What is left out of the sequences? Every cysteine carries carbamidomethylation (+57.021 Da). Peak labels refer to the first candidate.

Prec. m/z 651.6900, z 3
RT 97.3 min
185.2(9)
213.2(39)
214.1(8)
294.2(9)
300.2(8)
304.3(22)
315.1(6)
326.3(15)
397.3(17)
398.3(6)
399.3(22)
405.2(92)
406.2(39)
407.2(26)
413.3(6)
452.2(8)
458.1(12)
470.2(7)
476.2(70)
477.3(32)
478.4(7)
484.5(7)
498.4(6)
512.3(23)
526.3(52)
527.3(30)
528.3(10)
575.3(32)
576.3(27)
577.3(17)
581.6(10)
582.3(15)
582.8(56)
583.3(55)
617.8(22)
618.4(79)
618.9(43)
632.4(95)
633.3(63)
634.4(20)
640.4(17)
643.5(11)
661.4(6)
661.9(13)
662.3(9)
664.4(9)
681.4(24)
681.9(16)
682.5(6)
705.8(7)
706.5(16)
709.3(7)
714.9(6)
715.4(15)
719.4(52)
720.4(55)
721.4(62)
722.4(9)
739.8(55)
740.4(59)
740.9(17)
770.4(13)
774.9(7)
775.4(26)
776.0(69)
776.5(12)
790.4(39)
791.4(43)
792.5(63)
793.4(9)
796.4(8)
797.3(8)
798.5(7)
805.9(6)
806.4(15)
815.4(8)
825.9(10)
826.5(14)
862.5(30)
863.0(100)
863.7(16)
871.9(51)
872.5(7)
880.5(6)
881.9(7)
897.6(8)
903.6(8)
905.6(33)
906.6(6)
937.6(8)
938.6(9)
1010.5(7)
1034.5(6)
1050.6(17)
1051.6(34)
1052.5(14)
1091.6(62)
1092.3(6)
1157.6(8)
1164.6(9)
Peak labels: 304.3 -> y2+ +ER, 405.2 -> y3+ +T, 476.2 -> y4+ +A, 575.3 -> y5+ +V, 632.4 -> y6+ +G, 719.4 -> y7+ +S, 790.4 -> y8+ +A, 903.6 -> y9+ +L, 213.2 -> b2+ +IV, 326.3 -> b3+ +L, 397.3 -> b4+ +A, 880.5 -> b9+, 937.6 -> b10+ +G, 1050.6 -> b11+ +L, 582.8 -> b12++ +L, 617.8 -> b13++ +A, 661.4 -> b14++ +S, 739.8 -> b16++ +GV, 775.4 -> b17++ +A, 825.9 -> b18++ +T, 185.2 -> a2+, 498.4 -> a5+, 526.3 -> b5+ or b11++, 398.3 -> b4+ isotope
Shortlist:
* IVLAEPADAGLLASGVATER (near certain, 99%)
Modified residues: none | Chemical formula: C85H145N23O29 | Calculated mass: 1952.0579 Da | Precursor error: -5.0 ppm | Bonds covered: 13 of 19 | Species: Prymnesium parvum | Residues whose order the peaks leave open: I1-V2, E5-A9, E19-R20

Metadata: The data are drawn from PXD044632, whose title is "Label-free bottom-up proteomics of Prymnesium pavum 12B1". Species: Prymnesium parvum. Sample details: strain: 12B1; material: lyophilized cell pellet; extract: tryptic peptides (urea/SDS lysate). Digestion: trypsin. Instrument = Orbitrap Fusion; fragmentation = CID. Fragment masses are of low resolution, good to about 0.5 m/z.